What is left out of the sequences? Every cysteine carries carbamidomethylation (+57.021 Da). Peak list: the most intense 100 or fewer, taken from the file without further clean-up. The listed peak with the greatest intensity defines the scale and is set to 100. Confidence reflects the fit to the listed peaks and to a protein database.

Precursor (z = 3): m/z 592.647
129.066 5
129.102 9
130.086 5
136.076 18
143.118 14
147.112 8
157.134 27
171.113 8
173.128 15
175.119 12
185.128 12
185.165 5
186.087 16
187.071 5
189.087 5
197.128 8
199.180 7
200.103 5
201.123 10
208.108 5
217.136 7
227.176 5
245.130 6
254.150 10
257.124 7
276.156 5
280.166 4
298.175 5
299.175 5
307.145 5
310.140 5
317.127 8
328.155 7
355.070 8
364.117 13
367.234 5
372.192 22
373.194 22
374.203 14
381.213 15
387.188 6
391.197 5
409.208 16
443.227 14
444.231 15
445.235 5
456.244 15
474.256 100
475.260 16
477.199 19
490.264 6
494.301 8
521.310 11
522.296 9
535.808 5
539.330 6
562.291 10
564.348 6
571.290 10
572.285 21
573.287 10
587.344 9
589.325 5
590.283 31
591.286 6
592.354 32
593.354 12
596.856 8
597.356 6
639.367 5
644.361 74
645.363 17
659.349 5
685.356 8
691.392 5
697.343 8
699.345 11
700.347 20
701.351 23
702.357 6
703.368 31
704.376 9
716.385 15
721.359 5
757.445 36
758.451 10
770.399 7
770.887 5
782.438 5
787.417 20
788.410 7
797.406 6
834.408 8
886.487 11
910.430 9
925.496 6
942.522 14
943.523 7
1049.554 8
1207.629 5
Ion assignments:
y1: 147.112
y2: 276.156
y4: 474.256
y5: 587.344
y6: 644.361
y7: 757.445
y9: 942.522
b3: 364.117
b4: 477.199
b5: 590.283
b6: 703.368
b7: 834.408
y1-H2O: 129.102
y1-NH3: 130.086
y4-H2O: 456.244
y9-NH3: 925.496
b6-CH4SO: 639.367
b6-H2O: 685.356
a2: 189.087
a5: 562.291
internal-MGQ: 317.127
y4 isotope: 475.260
b5 isotope: 591.286
y6 isotope: 645.363
b6 isotope: 704.376
y7 isotope: 758.451
y9 isotope: 943.523
Putative IDs: {"SEM[Oxidation]LLLMGQLGIPTEK": "very high"}
Elemental formula: C77H134N18O25S2; Monoisotopic mass: 1774.9209 Da; Cleavages seen: 11 of 15; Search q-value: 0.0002; Order not shown by the fragments: S1-M3, G8-Q9, P13-T14
Probably mixed in: ALSIDAGTYVAGFSHLR (3+, m/z 593.31): y1 175.119, b2 185.128, y6 716.385, y7 787.417, y8 886.487, y9 1049.554

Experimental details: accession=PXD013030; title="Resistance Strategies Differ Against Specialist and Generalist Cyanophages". The sample: organism: Synechococcus; treatment: cyanophage infection. Enzyme: trypsin. The instrument in this experiment was Q Exactive; ions were fragmented by HCD.